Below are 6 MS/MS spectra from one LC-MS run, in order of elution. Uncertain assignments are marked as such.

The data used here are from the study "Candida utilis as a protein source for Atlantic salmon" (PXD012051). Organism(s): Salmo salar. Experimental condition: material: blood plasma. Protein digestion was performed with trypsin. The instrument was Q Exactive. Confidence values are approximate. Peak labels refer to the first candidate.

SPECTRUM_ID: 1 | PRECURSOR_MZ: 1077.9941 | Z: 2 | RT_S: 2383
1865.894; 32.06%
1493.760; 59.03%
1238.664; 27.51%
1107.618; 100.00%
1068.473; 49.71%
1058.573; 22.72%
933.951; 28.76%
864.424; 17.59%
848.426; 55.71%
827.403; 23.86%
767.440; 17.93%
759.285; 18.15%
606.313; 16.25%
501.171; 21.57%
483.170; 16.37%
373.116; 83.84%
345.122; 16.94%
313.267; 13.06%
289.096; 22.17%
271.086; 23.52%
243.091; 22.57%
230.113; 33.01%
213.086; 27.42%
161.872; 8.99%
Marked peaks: int(PD) 213.086, b(2)-H2O 271.086, b(2) 289.096, int(C(+57.02)PS) 345.122, int(C(+57.02)PD) 373.116, b(4)-H2O 483.170, b(4) 501.171, y(6) 767.440, y(14)++ 827.403, precursor-H2O++ 1068.473, y(9) 1107.618, y(10) 1238.664, y(13) 1493.760, y(16) 1865.894
Call: QC(+57.02)PDC(+57.02)PSAMPKDHQEILK picked at isotope +1
Confidence: fairly high, 90%
Calculated monoisotopic mass: 2152.9704 Da
Explained intensity: 69%
Protein match: Fetuin B (fetub, A0A1S3KK24)
Order not shown by the fragments: Q1-C2, P3-D4, P6-A8, P10-D12, H13-K18

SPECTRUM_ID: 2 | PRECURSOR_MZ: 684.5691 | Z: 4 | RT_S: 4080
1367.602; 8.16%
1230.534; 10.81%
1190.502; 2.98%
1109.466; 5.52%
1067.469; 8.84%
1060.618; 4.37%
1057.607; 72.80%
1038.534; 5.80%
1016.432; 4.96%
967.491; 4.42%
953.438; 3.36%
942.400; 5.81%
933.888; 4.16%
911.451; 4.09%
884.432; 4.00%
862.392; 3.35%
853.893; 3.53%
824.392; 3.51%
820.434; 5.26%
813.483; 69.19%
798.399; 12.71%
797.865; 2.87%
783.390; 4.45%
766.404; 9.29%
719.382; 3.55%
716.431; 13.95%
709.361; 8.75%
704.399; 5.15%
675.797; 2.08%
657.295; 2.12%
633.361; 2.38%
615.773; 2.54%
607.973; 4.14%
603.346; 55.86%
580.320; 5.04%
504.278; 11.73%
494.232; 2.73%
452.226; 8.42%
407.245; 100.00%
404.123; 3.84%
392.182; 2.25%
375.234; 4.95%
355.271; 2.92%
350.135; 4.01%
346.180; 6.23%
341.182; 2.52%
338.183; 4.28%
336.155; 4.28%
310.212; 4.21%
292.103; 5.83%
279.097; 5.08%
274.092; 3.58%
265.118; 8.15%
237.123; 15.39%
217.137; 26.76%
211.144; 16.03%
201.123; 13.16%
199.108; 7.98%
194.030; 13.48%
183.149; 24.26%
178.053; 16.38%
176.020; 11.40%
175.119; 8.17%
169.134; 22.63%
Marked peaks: b(3)-H2O++ 169.134, y(1) 175.119, y(5)+++ 237.123, y(2) 338.183, y(5)-H2O++ 346.180, int(YDA) 350.135, b(3) 355.271, int(IYD) 392.182, int(C(+57.02)EN) 404.123, y(3) 452.226, y(11)+++ 494.232, y(4) 580.320, y(9)++ 615.773, b(5) 633.361, y(10)-NH3++ 675.797, b(6) 704.399, y(5) 709.361, y(12)++ 797.865, y(6) 824.392, y(13)++ 862.392, y(14)-NH3++ 933.888, y(14)++ 942.400, y(7) 953.438, y(8) 1067.469, y(18)++ 1190.502, y(9) 1230.534, y(10) 1367.602
Call: KLIYDAFC(+57.02)ENLHYNEDEKNYR picked at isotope +1
Confidence: high, 99%
Calculated monoisotopic mass: 2733.2493 Da
Explained intensity: 22%
Protein match: Complement component C8 alpha chain (c8a, A0A1S3LZ65)
Order not shown by the fragments: K1-I3, Y4-D5

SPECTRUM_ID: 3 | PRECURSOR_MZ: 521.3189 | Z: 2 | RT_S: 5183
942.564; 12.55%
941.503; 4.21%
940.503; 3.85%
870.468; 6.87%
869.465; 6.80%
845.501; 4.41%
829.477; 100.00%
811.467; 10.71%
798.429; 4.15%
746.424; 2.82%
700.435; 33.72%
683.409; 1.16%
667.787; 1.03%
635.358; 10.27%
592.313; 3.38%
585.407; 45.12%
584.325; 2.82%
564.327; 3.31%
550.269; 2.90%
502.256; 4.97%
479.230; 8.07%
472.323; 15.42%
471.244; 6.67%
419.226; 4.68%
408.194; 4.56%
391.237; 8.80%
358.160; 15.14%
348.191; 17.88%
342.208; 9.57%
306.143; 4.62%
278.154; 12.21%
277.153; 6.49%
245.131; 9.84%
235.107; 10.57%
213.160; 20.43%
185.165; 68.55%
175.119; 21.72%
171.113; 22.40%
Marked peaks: y(1) 175.119, a(2) 185.165, b(2) 213.160, int(LDE) 358.160, int(LDEL) 471.244, y(4) 472.323, y(5) 585.407, y(7)-H2O 811.467, y(7) 829.477, y(8) 942.564
Call: VLDELLLAR
Confidence: medium, 65%
Runners-up: VLEDLLLAR, very low, 10%
The order of two neighbouring residues is in doubt.

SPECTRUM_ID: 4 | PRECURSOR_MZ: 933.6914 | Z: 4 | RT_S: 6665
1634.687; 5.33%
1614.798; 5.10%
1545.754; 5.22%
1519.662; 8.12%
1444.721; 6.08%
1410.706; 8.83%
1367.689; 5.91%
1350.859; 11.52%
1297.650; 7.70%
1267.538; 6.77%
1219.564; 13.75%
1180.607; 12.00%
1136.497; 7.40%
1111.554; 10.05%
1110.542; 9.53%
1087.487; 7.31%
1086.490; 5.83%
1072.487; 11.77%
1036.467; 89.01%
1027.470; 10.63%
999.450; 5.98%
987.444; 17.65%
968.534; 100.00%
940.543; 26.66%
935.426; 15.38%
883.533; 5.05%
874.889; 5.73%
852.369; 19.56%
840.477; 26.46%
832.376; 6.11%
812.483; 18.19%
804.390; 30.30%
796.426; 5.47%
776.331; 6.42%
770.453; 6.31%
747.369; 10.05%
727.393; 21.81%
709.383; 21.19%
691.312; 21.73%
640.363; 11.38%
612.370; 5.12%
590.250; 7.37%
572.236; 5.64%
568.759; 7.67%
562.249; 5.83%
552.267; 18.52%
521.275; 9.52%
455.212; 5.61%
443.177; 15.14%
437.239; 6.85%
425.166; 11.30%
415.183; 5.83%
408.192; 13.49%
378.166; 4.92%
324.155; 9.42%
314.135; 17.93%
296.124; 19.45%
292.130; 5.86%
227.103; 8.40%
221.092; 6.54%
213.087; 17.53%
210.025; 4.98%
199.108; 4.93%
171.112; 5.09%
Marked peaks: int(TP-CO) 171.112, int(TP) 199.108, int(PD) 213.087, int(PE) 227.103, int(PDT-H2O) 296.124, int(PDT) 314.135, int(PPE) 324.155, int(TEF) 378.166, y(3) 408.192, int(PPEL) 437.239, int(PDTE) 443.177, int(PELD) 455.212, y(4) 521.275, int(PPELD) 552.267, int(PDTEF) 590.250, b(5) 640.363, b(6)-H2O 709.383, b(6) 727.393, y(6) 747.369, y(7) 804.390, a(7) 812.483, b(7) 840.477, y(8) 935.426, a(8) 940.543, b(8) 968.534, y(17)++ 987.444, y(9) 1072.487, y(19)++ 1086.490, b(10) 1180.607, y(10) 1219.564, b(12) 1410.706, y(13) 1519.662, y(14) 1634.687
Call: RPC(+57.02)ILSIQPDTEFTPPELDANDFHMGPELC(+57.02)TK picked at isotope +3
Confidence: high, 99%
Calculated monoisotopic mass: 3727.7321 Da
Explained intensity: 62%
Protein match: Albumin 2-like (LOC106570911, A0A1S3M7K5)
Order not shown by the fragments: R1-L5, P9-D10, T11-E12, T14-P15, P16-L18, A20-D22, P27-E28, C30-K32

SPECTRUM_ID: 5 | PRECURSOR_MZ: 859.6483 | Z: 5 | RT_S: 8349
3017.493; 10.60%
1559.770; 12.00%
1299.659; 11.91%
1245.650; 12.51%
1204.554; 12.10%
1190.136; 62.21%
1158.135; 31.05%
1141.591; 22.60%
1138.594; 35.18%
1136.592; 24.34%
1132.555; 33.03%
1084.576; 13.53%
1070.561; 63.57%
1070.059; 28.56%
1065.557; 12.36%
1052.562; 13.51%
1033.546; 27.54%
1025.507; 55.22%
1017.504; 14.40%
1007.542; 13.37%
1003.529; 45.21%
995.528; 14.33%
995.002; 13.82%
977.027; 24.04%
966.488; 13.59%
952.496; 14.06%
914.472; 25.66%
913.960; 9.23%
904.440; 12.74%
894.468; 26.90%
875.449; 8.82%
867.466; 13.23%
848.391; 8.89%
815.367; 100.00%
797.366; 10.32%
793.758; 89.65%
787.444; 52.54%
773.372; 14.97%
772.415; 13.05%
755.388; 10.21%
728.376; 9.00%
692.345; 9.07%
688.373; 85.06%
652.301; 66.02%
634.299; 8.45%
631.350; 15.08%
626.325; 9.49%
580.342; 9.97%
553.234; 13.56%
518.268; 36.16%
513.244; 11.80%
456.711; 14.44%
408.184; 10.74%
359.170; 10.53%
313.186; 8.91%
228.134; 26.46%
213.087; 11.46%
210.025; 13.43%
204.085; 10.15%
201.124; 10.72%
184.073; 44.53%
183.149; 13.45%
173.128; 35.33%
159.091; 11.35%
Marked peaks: immonium W 159.091, int(LS-CO) 173.128, int(LS) 201.124, int(PSK) 313.186, int(PGGF) 359.170, b(7)++ 408.184, b(8)++ 456.711, y(4) 518.268, b(5) 553.234, int(PSKPGL) 580.342, y(5) 631.350, b(6)-H2O 634.299, b(6) 652.301, y(6) 688.373, y(7) 787.444, b(7)-H2O 797.366, b(7) 815.367, y(16)++ 913.960, y(9) 1003.529, b(9) 1025.507, y(29)+++ 1052.562, y(19)++ 1070.059, y(19)++ iso1 1070.561, y(10) 1132.555, b(10) 1138.594, y(11) 1245.650, y(13) 1559.770
Call: DHTQAVYPLLPGGFATLEMLPSKPGLWQLESEVGLSQQR picked at isotope +1
Confidence: fairly high, 90%
Calculated monoisotopic mass: 4292.1940 Da
Explained intensity: 53%
Protein match: ferroxidase (f5, A0A1S3NXF1)
Order not shown by the fragments: D1-A5, P11-L20, P21-K23, P24-L26, W27-Q28, S31-E32, S36-R39

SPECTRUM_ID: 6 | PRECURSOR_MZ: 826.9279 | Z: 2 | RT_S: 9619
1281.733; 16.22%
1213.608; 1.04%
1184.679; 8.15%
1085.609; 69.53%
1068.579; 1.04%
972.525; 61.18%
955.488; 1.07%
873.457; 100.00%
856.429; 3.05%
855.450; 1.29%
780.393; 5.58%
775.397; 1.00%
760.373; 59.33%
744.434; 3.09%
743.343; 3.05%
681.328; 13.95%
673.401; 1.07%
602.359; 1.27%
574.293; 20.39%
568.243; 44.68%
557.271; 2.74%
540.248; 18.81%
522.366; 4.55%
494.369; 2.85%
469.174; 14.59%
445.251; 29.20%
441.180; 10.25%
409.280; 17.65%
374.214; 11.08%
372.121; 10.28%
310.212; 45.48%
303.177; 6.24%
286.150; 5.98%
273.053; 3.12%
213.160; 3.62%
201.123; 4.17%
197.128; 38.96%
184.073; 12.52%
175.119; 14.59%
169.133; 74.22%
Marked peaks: int(VP-CO) 169.133, y(1) 175.119, int(VP) 197.128, int(VL) 213.160, b(2) 273.053, y(2)-NH3 286.150, y(2) 303.177, int(PVL) 310.212, b(3) 372.121, y(3) 374.214, int(VPVL) 409.280, a(4) 441.180, y(4) 445.251, b(4) 469.174, int(PVLVL) 522.366, a(5) 540.248, y(5)-NH3 557.271, b(5) 568.243, y(5) 574.293, b(6) 681.328, y(6)-NH3 743.343, y(6) 760.373, b(7) 780.393, y(7)-H2O 855.450, y(7)-NH3 856.429, y(7) 873.457, y(8) 972.525, y(9)-NH3 1068.579, y(9) 1085.609, y(10) 1184.679, y(11) 1281.733
Call: C(+39.99)EVPVLVLWEAAQR
Confidence: medium, 75%